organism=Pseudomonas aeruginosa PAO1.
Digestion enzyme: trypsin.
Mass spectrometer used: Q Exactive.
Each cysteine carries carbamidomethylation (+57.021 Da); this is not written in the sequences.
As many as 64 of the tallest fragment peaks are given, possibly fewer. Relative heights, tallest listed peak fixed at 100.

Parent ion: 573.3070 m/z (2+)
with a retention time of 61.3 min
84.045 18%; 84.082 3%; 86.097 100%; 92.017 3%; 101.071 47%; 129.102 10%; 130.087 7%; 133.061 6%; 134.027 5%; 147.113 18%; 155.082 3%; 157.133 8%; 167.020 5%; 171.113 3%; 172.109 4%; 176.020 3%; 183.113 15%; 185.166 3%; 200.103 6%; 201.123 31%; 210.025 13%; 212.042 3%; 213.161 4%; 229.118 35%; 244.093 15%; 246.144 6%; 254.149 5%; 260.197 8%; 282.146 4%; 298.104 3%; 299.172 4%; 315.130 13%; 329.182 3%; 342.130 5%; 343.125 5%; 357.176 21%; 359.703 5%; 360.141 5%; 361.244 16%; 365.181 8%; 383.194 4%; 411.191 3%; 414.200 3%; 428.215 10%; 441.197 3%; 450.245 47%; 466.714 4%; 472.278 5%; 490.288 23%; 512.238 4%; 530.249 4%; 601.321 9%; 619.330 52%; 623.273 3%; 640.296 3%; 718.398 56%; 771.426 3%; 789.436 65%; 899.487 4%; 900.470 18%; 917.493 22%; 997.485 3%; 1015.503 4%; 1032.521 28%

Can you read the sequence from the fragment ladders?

For precursor m/z 573.3070 and charge 2+: neutral mass 1144.599 Da.

Here is the y series, read from the C-terminus and starting from water plus a proton (19.018):
y1 147.113: +128.095 = K
y2 260.197: +113.084 = L/I
y3 361.244: +101.047 = T
y4 490.288: +129.044 = E
y5 619.330: +129.042 = E
y6 718.398: +99.068 = V
y7 789.436: +71.038 = A
y8 917.493: +128.057 = Q
y9 1032.521: +115.028 = D
MH+ exceeds the last y ion by 113.09, corresponding to L/I

Beginning at a proton (1.007), read the b ions from the N-terminus:
b2 229.118: +228.111 = a gap (could be D + L/I, or E + V, or M + P, in either order)
b3 357.176: +128.058 = Q
b4 428.215: +71.039 = A

Sequence matched: LDQAVEETIK (theoretical mass 1144.598 Da). The ladders do not distinguish L from I.

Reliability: 0.99
Assignments: E-H2O immonium = 84.045, K-NH3 immonium = 84.082, L/I immonium = 86.097, Q immonium = 101.071, y1-H2O = 129.102, y1-NH3 = 130.087, y1 = 147.113, int. AV = 171.113, int. QA-CO = 172.109, int. QA = 200.103, a2 = 201.123, b2 = 229.118, int. DQ = 244.093, y2 = 260.197, int. QAV = 299.172, int. DQA = 315.130, a3 = 329.182, int. EET-H2O = 342.130, b3 = 357.176, y6++ = 359.703, int. EET = 360.141, y3 = 361.244, b4-NH3 = 411.191, int. DQAV = 414.200, b4 = 428.215, y8-H2O++ = 450.245, y4-H2O = 472.278, y4 = 490.288, y5-H2O = 601.321, y5 = 619.330, y6 = 718.398, y7-H2O = 771.426, y7 = 789.436, y8-H2O = 899.487, y8-NH3 = 900.470, y8 = 917.493, y9-NH3 = 1015.503, y9 = 1032.521